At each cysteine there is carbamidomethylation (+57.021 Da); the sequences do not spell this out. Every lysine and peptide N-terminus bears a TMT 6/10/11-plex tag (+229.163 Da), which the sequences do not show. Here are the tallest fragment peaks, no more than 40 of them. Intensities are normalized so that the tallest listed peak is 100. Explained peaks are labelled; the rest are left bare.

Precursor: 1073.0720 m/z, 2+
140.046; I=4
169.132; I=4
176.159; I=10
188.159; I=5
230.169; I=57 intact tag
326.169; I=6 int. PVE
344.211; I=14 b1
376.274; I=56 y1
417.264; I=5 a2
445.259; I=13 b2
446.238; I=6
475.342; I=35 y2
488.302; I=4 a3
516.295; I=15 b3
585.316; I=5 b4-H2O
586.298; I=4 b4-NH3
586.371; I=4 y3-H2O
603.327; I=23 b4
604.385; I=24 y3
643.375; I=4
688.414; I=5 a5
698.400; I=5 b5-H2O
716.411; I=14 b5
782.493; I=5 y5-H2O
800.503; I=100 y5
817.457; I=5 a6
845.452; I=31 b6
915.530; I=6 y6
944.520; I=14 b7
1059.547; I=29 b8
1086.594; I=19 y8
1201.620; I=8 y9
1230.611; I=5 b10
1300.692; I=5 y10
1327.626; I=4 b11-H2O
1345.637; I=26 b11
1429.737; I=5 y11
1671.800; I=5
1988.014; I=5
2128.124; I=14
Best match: NTASIQ[Deamidated]VDGNDPVEVK
Est. probability: 0.99
Could also be: n/a
Molecular formula: C86[13C]8H155N21[15N]2O33 | Error: -3.4 ppm | Cleavages seen: 13 of 15 | Source protein: Laminin G domain-containing protein (NEMVEDRAFT_v1g110991, A7SAH0) | Residues: 42-57

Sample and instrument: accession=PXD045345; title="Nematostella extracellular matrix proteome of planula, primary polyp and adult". Organism of origin: Nematostella vectensis. Mesoglea decellularized with N-lauryl-sarcosinate and water washes; proteins solubilized in 1 M DTT at 90 °C, TCA precipitated, SP3 trypsin digestion, TMT10plex labelling pooled as TMT9plex, offline high pH RP fractionation, LC-MS/MS on Q Exactive. Sample details: material: decellularized mesoglea (extracellular matrix). Protein cleavage by trypsin. The data come from Q Exactive.